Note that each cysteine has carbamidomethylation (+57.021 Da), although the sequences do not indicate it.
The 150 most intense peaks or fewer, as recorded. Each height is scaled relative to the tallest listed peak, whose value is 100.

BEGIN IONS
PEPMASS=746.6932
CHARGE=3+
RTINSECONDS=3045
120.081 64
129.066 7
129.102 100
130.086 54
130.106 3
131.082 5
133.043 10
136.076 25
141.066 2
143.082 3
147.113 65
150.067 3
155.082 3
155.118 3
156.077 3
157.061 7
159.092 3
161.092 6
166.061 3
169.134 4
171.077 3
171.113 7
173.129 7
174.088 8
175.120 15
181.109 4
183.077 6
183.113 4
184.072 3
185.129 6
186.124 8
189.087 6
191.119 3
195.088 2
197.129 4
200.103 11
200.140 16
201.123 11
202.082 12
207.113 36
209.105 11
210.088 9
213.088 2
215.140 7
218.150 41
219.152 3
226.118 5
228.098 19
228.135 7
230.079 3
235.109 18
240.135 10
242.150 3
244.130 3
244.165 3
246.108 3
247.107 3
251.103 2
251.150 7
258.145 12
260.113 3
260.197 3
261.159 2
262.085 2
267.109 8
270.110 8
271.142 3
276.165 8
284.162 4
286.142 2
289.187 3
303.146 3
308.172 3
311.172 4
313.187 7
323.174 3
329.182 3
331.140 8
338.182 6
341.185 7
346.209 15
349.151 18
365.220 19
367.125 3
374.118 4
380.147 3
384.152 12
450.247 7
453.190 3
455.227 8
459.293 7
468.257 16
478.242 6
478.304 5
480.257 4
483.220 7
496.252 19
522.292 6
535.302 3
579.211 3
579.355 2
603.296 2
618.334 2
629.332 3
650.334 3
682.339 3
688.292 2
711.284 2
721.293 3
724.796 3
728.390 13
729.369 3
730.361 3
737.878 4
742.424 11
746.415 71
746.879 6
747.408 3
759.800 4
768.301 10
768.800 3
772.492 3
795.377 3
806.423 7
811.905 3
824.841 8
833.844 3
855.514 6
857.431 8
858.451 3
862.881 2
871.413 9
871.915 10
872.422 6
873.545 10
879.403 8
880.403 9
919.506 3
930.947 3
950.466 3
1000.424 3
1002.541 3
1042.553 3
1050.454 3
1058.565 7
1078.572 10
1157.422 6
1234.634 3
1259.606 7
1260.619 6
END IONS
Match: NSFMHACGHDAHTSILLGAAK
Match probability: 0.99
Other candidates: n/a
PTMs: only the fixed ones
Formula: C95H148N30O29S2
Theoretical neutral mass: 2237.0470 Da
Matched intensity: 40%
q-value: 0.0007
Protein: Peptidase, M20/M25/M40 family (TDE_0654, Q73PZ1)
Position in protein: 94-114
Organism: Treponema denticola
Residues whose order the peaks leave open: N1-S2, M4-A6, C7-D10, A11-H12, S14-I15
Matched peaks:
imm(F) 120.08
y1-H2O 129.10
y1-NH3 130.09
y1-H2O M+1 130.11
imm(C(cam)) 133.04
y1 147.11
a2 174.09
b2-H2O 184.07
GAA internal 200.10
y2-H2O 200.14
y2-NH3 201.12
b2 202.08
y2 218.15
y2 M+1 219.15
LGA internal 242.15
y3 289.19
LGAA internal 313.19
y4-NH3 329.18
b3-H2O 331.14
y4 346.21
b3 349.15
y5 459.29
b10++ 579.21
b6 688.29
b14-H2O++ 768.30
b14-H2O++ M+1 768.80
y8 772.49
b15-H2O++ 824.84
b15++ 833.84
y9 873.55
b10 1157.42

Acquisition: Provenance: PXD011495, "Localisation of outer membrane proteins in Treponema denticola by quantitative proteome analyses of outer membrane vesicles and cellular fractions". The sample was sourced from Treponema denticola ATCC 35405. Enzyme: trypsin. For these measurements the instrument was Q Exactive and fragmentation was done by HCD.